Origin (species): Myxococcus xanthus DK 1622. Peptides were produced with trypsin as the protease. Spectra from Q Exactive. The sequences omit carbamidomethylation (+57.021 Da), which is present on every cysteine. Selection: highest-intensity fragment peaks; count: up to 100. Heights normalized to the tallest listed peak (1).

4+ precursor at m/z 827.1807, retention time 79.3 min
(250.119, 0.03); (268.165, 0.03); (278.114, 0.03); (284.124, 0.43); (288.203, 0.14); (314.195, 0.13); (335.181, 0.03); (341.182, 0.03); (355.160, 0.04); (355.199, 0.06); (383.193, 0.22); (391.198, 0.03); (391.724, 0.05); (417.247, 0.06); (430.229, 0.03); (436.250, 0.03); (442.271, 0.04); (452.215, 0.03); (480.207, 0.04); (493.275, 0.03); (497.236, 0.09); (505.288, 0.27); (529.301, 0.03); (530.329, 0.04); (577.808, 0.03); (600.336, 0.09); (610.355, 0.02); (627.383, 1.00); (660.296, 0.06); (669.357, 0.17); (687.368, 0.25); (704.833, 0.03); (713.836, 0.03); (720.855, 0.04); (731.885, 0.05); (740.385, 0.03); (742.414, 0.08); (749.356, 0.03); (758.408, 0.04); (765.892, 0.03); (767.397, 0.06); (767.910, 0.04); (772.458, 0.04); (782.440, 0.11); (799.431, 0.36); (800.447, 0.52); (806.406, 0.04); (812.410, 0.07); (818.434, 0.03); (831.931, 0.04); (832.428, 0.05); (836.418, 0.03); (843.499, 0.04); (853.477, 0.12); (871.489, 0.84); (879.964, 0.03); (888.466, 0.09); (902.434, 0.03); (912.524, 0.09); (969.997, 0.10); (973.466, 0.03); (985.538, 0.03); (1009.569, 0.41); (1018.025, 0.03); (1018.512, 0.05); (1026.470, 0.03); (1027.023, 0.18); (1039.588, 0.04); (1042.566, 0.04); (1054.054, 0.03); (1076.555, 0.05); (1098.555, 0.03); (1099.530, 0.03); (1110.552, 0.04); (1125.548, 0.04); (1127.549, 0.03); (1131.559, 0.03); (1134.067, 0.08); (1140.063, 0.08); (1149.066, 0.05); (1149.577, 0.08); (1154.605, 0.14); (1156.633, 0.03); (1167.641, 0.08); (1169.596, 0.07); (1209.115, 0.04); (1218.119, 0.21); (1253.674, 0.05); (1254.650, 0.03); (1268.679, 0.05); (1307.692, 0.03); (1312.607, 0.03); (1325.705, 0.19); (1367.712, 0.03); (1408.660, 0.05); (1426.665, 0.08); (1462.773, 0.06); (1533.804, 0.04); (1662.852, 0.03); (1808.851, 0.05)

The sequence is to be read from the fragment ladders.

The neutral mass calculated from the precursor m/z 827.1807 and charge 4+ is 3304.694 Da.

From the C-terminus, the y series, with water plus one proton (19.018) as its origin:
y2 288.203: +269.185 = a gap that fits L/I + R (order open)
y3 417.247: +129.044 = E
y4 530.329: +113.082 = L/I
y5 627.383: +97.054 = P
y6 742.414: +115.031 = D
y7 799.431: +57.017 = G
y8 912.524: +113.093 = L/I
y9 1009.569: +97.045 = P
y11 1167.641: +158.072 = a gap that fits A + S, or G + T (order open)
y12 1268.679: +101.038 = T
y13 1325.705: +57.026 = G
y14 1462.773: +137.068 = H
y15 1533.804: +71.031 = A
y16 1662.852: +129.048 = E
Last y ion to MH+: 1642.85 = an unresolved gap

b fragments, read from the N-terminus, starting with one proton (1.007):
b 442.271: +441.264 = an unresolved gap
b 529.301: +87.030 = S
b 600.336: +71.035 = A
b 687.368: +87.032 = S
b 800.447: +113.079 = L/I
b 871.489: +71.042 = A
b 1039.588: +168.099 = a gap that fits A + P (order open)
b 1154.605: +115.017 = D
b 1253.674: +99.069 = V
b 1367.712: +114.038 = N

The complement of y 1662.852 lies 276.14 from b 1367.712: a gap that fits L/I + Y (order open)

Sequence with mass gaps: [gap 441.264]SASLA[gap 168.099]DVN[gap 276.14]EAHGT[gap 158.072]PLGDPLE[gap 269.185]. L = Leu or Ile.

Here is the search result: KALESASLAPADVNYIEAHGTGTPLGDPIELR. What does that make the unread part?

KALE accounts for the 441.264 gap (calc. 441.259).
PA accounts for the 168.099 gap (calc. 168.090).
YI accounts for the 276.14 gap (calc. 276.147).
GT accounts for the 158.072 gap (calc. 158.069).
LR accounts for the 269.185 gap (calc. 269.185).
Total: 3304.694 Da calculated, 3304.694 Da from the precursor.

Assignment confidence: secure, 99%
Identified fragments:
internal NY-CO: 250.119
internal PLG: 268.165
internal NY: 278.114
internal PAD: 284.124
y2: 288.203
y5^2+: 314.195
b7-H2O^2+: 335.181
internal APAD: 355.160
internal PADV: 383.193
internal NYI: 391.198
b8-H2O^2+: 391.724
y3: 417.247
b9^2+: 436.250
b4: 442.271
internal PADVN: 497.236
y9^2+: 505.288
b5: 529.301
y4: 530.329
b12^2+: 577.808
b6: 600.336
y5-NH3: 610.355
y5: 627.383
internal PADVNY: 660.296
b7-H2O: 669.357
b7: 687.368
y14^2+: 731.885
y6: 742.414
y15-H2O^2+: 758.408
b15^2+: 765.892
y15^2+: 767.397
a8: 772.458
b8-H2O: 782.440
y7: 799.431
b8: 800.447
y23^3+: 812.410
y16^2+: 831.931
y16^2+ isotope: 832.428
b25^3+: 836.418
a9: 843.499
b9-H2O: 853.477
b9: 871.489
y17-NH3^2+: 879.964
y17^2+: 888.466
y8: 912.524
y18^2+: 969.997
y9: 1009.569
y19-H2O^2+: 1018.025
y19-NH3^2+: 1018.512
y19^2+: 1027.023
b11: 1039.588
y20^2+: 1076.555
b22^2+: 1098.555
y21-NH3^2+: 1125.548
y21^2+: 1134.067
b23-H2O^2+: 1140.063
b23^2+: 1149.066
b23^2+ isotope: 1149.577
b12: 1154.605
y11: 1167.641
y22^2+: 1169.596
y23-H2O^2+: 1209.115
y23^2+: 1218.119
b13: 1253.674
y12: 1268.679
y13-H2O: 1307.692
y13: 1325.705
b14: 1367.712
y14: 1462.773
y15: 1533.804
y16: 1662.852